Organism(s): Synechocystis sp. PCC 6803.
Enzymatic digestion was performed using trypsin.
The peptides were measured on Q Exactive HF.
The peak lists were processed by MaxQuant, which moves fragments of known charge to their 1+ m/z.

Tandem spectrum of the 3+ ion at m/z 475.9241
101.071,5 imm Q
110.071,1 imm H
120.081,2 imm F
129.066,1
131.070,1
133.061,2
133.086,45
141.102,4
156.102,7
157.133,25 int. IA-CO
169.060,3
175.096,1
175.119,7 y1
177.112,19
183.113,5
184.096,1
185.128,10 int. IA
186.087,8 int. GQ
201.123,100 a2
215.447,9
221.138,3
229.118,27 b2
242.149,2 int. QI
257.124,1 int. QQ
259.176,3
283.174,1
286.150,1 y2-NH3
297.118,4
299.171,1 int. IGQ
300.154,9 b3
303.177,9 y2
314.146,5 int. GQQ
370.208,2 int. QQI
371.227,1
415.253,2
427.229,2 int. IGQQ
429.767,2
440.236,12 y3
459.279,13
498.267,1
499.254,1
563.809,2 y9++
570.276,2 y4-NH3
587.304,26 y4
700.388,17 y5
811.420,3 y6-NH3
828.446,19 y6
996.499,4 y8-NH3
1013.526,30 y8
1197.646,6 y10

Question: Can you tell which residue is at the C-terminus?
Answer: Arginine (R).

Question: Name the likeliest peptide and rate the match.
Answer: DIAIGQQIFHQR [99%]

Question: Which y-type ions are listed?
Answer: y1, y2, y3, y4, y5, y6, y8, y9 and y10.

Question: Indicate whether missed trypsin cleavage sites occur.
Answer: None present.